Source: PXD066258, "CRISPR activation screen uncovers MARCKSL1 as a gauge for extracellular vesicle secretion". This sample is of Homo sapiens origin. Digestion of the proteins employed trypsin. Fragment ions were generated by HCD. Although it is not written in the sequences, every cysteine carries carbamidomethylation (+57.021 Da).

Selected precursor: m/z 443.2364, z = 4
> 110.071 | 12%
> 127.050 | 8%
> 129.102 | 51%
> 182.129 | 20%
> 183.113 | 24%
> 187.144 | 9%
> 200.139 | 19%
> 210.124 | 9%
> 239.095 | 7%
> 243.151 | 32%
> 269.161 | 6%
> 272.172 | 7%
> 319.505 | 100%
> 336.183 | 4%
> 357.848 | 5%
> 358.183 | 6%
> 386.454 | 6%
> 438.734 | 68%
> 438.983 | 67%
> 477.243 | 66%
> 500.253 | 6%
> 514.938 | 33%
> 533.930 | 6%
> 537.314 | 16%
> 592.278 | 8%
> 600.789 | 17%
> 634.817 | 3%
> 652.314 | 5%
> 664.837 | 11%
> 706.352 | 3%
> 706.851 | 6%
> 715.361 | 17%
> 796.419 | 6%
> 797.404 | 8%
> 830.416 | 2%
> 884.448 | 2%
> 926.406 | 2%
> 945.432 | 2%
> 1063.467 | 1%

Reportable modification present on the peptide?
No, none to report.

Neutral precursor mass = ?
Neutral mass: 1768.916 Da; formula: (m/z − 1.00728) × 4.

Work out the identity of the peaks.
272.172: y2 +PR; 243.151: y4 2+ +GR; 336.183: y6 2+ +GE; 319.505: y8 3+ +ER; 357.848: y9 3+ +D; 600.789: y10 2+ +E; 664.837: y11 2+ +K; 715.361: y12 2+ +T; 477.243: y12 3+; 358.183: y12 4+; 514.938: y13 3+ +I; 386.454: y13 4+; 500.253: b13 3+; 592.278: y10-NH3 2+; 706.352: y12-H2O 2+; 706.851: y12-NH3 2+; 210.124: b2-H2O; 796.419: b7-H2O; 797.404: b7-NH3; 200.139: a2; 438.734: parent-H2O 4+; 438.983: parent-NH3 4+

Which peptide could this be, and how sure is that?
QVITKEDERGEGRPR
Est. probability: 0.99